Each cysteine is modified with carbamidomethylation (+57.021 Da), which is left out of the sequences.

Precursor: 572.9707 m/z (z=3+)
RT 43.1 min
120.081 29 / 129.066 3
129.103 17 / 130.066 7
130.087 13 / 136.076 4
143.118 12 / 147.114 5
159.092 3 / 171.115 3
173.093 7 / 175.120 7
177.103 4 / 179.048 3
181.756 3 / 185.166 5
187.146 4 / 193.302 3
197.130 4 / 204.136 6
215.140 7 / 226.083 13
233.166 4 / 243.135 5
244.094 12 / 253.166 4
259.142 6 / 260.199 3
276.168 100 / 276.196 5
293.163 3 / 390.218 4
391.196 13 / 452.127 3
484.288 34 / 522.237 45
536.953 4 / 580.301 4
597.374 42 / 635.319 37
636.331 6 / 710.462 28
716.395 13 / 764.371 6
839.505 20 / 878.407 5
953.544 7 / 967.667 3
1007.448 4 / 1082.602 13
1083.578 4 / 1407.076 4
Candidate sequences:
1. IRVDILENEIMDTR (prob. 0.99)
Modified residues: none
Formula: C72H125N21O25S
Monoisotopic mass: 1715.8876 Da
Matched intensity: 68%
Labelled peaks: 276.168 [y2]; 522.237 [y4]; 597.374 [b5]; 635.319 [y5]; 484.288 [b4]; 710.462 [b6]; 839.505 [b7]; 1082.602 [b9]; 226.083 [int. EN-H2O]; 391.196 [y3]; 244.094 [int. EN]; 175.120 [y1]; 215.140 [int. LE-CO]; 953.544 [b8]; 259.142 [y2-NH3]; 764.371 [y6]; 878.407 [y7]; 243.135 [int. LE]; 253.166 [b2-NH3]; 1007.448 [y8]

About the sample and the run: The protein sample was treated with trypsin for digestion. The data come from Q Exactive HF.